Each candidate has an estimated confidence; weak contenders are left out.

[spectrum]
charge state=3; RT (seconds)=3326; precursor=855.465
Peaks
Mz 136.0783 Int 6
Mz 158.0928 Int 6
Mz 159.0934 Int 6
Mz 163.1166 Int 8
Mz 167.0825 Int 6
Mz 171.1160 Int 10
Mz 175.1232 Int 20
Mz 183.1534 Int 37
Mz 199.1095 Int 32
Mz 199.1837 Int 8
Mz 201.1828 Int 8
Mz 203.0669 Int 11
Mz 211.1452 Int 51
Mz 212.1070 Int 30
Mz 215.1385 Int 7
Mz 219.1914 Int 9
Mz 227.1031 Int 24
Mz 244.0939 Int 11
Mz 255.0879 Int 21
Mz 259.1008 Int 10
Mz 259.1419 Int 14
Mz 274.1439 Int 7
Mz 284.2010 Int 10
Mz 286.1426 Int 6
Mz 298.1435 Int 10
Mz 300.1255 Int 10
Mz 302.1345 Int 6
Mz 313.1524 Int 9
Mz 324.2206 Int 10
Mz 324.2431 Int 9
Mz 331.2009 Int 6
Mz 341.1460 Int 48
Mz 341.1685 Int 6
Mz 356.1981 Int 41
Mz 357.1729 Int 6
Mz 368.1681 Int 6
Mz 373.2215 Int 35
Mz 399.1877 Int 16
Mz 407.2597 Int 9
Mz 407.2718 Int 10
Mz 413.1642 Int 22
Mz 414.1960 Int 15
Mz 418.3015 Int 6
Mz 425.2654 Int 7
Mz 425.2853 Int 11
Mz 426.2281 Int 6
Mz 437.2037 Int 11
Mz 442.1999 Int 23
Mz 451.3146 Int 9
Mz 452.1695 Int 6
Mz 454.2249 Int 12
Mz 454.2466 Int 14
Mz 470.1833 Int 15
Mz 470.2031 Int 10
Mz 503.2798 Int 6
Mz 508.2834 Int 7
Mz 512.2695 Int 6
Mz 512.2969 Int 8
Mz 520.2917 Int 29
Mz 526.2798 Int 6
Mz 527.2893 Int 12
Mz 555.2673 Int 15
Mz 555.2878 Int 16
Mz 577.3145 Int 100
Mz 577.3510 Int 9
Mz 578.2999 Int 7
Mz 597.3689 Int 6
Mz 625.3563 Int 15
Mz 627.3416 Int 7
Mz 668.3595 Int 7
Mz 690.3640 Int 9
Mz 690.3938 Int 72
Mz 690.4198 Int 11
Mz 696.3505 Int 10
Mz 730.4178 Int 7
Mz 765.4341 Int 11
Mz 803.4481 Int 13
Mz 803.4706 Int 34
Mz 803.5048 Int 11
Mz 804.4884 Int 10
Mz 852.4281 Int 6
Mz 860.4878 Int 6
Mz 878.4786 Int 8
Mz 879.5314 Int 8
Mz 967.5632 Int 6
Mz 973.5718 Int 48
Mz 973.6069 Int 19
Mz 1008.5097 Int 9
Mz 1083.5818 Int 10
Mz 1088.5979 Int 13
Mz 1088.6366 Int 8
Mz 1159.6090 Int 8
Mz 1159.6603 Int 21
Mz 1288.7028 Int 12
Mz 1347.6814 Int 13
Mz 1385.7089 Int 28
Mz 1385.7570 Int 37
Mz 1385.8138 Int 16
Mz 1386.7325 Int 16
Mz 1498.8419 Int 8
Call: SDVPIITPNELPEADGLLLGFPTR 99%
Modifications: none; Chemical formula: C116H186N28O37; Calculated mass: 2563.3534 Da; Explained intensity: 42%; Organism: Arachis hypogaea; Precursor neutral mass: 2563.373 Da
Assignments:
577.3145 → y5
690.3938 → y6
341.1460 → int(PNE)
973.5718 → y9
356.1981 → y3-17
1385.7570 → y13
373.2215 → y3
803.4706 → y7
520.2917 → y4
413.1642 → int(PEAD)
1159.6603 → y11
399.1877 → b4
625.3563 → b6
259.1419 → y2-17
1088.5979 → y10
1288.7028 → y12
203.0669 → b2
244.0939 → int(ADG)
1083.5818 → y20(2+)
313.1524 → int(TPN)
1498.8419 → y14
274.1439 → a3
158.0928 → y1-17
512.2695 → b5
286.1426 → int(DGL)
302.1345 → b3

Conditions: Species sampled: Arachis hypogaea. The sample: run type: fraction series; material: shell; extract: high-pH reversed-phase peptide fraction; itraq channels: mixed treatment conditions. Digestion of the proteins employed trypsin. The mass spectrometer used for acquisition was TripleTOF 5600.